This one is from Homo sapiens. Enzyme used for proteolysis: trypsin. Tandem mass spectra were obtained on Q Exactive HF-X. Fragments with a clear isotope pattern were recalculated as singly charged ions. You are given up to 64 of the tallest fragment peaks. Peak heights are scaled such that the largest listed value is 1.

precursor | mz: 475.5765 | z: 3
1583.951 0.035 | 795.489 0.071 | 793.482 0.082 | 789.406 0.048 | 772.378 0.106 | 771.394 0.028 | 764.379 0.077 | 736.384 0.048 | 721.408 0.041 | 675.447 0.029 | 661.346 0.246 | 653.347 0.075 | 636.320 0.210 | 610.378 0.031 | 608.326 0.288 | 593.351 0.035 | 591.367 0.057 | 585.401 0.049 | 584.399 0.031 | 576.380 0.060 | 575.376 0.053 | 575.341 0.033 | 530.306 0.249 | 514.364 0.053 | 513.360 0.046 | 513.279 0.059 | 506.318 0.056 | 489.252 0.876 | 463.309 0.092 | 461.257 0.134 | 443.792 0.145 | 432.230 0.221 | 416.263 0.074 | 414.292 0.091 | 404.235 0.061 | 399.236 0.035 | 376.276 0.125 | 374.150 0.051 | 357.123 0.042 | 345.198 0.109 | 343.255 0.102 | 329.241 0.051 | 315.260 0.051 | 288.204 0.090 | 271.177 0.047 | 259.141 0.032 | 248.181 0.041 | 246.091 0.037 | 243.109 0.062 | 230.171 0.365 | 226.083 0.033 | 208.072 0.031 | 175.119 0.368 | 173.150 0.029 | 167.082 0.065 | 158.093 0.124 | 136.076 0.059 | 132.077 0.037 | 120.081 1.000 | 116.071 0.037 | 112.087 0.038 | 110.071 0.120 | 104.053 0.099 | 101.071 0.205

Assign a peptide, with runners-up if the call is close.
(+229.16)-DSGFQMNQLR
Posterior probability: 99%

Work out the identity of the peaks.
m/z 120.081: imm. F
m/z 489.252: b3
m/z 175.119: y1
m/z 230.171: cleaved tag
m/z 608.326: a4
m/z 530.306: y4
m/z 661.346: y5
m/z 432.230: b2
m/z 636.320: b4
m/z 101.071: imm. Q
m/z 461.257: a3
m/z 158.093: y1-NH3
m/z 345.198: b1
m/z 772.378: y6-NH3
m/z 104.053: imm. M
m/z 288.204: y2
m/z 764.379: b5
m/z 416.263: y3
m/z 243.109: NQ internal
m/z 404.235: a2
m/z 513.279: y4-NH3
m/z 374.150: QMN internal
m/z 789.406: y6
m/z 736.384: a5
m/z 271.177: y2-NH3
m/z 112.087: imm. R-NH3
m/z 246.091: MN internal
m/z 399.236: y3-NH3

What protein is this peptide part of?
Serotransferrin (TF, P02787), residues 123 to 132.

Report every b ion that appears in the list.
b1, b2, b3, b4 and b5.

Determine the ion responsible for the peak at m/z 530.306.
m/z 530.306 corresponds to y4, i.e. the last 4 residues (NQLR), charge 1+.